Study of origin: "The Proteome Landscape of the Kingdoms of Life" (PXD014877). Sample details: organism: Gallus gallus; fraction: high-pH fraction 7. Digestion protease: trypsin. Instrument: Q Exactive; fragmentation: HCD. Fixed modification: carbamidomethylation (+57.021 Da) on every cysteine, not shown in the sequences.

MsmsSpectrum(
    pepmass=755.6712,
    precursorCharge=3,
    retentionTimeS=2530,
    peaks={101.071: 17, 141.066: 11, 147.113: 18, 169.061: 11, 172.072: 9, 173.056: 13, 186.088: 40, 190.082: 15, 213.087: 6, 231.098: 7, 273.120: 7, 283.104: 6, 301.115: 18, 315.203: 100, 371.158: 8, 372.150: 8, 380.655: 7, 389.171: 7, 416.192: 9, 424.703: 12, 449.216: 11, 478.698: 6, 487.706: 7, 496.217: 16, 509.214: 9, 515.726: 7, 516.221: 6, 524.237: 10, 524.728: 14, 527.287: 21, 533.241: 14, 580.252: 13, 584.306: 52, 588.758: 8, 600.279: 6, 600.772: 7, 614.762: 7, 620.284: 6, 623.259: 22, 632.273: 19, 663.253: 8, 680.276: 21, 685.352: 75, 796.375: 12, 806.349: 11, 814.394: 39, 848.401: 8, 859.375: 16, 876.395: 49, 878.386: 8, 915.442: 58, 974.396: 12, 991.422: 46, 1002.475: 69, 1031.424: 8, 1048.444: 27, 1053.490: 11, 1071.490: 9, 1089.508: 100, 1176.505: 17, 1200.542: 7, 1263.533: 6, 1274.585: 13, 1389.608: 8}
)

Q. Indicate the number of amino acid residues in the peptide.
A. Residues: 23.

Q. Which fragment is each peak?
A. y1 = 147.113, y3 = 315.203, y5 = 527.287, y6 = 584.306, y7 = 685.352, y8 = 814.394, y9 = 915.442, y10 = 1002.475, y11 = 1089.508, y13 = 1274.585, y14 = 1389.608, b2 = 186.088, b4 = 372.150, b5 = 509.214, b6 = 623.259, b7 = 680.276, b8^2+ = 389.171, b9 = 876.395, b10 = 991.422, b10^2+ = 496.217, b11 = 1048.444, b11^2+ = 524.728, b12 = 1176.505, b12^2+ = 588.758, b13 = 1263.533, b13^2+ = 632.273, y8-H2O = 796.375, y9-H2O^2+ = 449.216, y11-H2O = 1071.490, y12-NH3 = 1200.542, y12-H2O^2+ = 600.279, y12-NH3^2+ = 600.772, b2-NH3 = 169.061, b7-NH3 = 663.253, b8-NH3^2+ = 380.655, b9-NH3 = 859.375, b10-NH3 = 974.396, b10-NH3^2+ = 487.706, b11-NH3 = 1031.424, b11-H2O^2+ = 515.726, b11-NH3^2+ = 516.221, b12-NH3^2+ = 580.252, a9 = 848.401, internal NG = 172.072, internal N(deam)G = 173.056, internal PD = 213.087, internal TE = 231.098, internal GQS = 273.120, internal NGE-H2O = 283.104, internal NGE = 301.115, internal TGPD = 371.158, imm(Q) = 101.071

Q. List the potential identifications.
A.
1. ANGEHNGPVN(deam)GQSSTETGPDPAK (very high)

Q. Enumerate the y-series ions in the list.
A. y1, y3, y5, y6, y7, y8, y9, y10, y11, y13 and y14.

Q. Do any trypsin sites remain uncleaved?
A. No missed sites.